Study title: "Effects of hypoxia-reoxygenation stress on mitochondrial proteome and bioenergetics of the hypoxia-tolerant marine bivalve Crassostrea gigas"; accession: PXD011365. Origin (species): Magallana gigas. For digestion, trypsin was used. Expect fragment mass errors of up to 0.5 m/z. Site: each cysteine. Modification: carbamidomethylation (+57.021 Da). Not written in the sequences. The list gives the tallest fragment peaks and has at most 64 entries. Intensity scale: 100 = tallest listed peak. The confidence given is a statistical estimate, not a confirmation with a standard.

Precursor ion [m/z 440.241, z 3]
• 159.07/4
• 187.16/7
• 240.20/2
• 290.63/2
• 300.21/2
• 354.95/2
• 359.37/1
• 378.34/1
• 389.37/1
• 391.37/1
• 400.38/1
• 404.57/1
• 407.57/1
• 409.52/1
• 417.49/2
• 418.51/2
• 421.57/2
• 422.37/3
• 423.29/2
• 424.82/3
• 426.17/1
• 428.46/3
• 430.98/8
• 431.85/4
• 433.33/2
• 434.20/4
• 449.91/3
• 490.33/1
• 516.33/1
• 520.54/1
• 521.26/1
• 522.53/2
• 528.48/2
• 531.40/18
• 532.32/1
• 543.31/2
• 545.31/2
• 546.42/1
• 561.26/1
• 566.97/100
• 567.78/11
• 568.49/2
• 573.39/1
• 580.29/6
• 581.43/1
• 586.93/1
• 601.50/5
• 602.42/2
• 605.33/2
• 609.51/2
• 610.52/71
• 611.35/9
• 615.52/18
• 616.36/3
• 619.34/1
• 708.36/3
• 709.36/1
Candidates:
1. VSAYVTHAVFPK: good, 90%
Explained intensity: 61%; Bonds covered: 4 of 11; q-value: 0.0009; Precursor neutral mass: 1317.701 Da; Residues the ladder does not order: V5-K12
Fragment assignments:
y8++ 449.91
y9++ 531.40
y10++ 566.97
y11++ 610.52
b2+ 187.16
b3-H2O+ 240.20
a2+ 159.07